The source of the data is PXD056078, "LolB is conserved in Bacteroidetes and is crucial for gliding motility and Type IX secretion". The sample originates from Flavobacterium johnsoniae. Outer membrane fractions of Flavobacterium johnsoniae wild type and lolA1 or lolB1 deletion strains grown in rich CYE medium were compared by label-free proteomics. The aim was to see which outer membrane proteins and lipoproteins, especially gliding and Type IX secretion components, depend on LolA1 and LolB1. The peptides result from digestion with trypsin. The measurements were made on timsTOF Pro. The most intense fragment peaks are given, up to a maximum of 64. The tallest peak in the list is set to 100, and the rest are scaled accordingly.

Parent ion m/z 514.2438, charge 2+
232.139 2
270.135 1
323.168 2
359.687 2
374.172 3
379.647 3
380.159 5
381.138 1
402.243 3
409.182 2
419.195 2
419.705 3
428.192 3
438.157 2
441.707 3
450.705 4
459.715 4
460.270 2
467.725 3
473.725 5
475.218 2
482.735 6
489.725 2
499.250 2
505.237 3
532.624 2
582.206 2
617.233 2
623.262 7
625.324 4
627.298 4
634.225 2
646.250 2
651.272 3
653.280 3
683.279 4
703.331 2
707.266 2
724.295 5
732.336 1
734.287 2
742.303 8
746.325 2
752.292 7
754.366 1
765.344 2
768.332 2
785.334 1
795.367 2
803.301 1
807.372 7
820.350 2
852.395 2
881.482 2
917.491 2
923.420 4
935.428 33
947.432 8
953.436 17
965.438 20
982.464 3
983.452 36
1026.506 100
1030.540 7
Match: no reliable match
Observed mass: 1026.473 Da